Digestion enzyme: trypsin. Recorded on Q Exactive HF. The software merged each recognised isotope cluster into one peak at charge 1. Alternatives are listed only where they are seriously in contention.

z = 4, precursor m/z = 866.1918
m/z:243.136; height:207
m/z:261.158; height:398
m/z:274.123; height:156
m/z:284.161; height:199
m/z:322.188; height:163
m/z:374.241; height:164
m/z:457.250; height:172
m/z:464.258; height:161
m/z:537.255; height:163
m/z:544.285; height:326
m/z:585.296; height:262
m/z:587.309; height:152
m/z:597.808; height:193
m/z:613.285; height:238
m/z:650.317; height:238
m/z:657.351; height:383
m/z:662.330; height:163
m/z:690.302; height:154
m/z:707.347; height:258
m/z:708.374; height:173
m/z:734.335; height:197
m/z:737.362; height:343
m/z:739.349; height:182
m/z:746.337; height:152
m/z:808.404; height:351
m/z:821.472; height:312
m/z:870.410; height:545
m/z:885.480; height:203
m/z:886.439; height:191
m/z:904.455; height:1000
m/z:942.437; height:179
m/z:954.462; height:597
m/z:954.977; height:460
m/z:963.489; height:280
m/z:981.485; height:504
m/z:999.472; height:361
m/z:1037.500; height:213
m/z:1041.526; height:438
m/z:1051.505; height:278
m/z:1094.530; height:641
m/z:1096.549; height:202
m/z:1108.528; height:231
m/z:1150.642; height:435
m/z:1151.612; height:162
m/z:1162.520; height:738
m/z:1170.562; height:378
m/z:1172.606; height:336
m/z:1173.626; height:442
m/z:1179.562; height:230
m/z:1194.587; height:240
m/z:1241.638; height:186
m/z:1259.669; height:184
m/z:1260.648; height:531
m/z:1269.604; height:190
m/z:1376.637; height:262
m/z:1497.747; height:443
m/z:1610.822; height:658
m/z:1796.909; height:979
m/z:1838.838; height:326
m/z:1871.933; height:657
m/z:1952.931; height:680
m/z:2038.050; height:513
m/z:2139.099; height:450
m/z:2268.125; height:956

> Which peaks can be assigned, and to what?
904.46 [y8], 1041.53 [y9 +H], 1170.56 [y10 +E], 1497.75 [y13 +DIV], 1610.82 [y14 +L], 1796.91 [y15 +W], 2038.05 [y17 +IQ], 2139.10 [y18 +T], 2268.13 [y19 +E], 464.26 [b4], 708.37 [b6 +PF], 821.47 [b7 +L], 981.49 [b8 +C(cam)], 1194.59 [b10 +NV], 597.81 [b10^2], 662.33 [b11^2 +E], 1096.55 [b28^3], 886.44 [y8-H2O], 954.46 [y16-NH3^2], 544.29 [b5-NH3], 963.49 [b8-H2O], 261.16 [internal FL], 274.12 [internal LC(cam)]

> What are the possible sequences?
IVHNPFLC(cam)NVETIQWLDIVEHGSYVHVSR, high

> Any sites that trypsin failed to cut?
No site was missed.

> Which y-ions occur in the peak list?
y8, y9, y10, y13, y14, y15, y17, y18 and y19.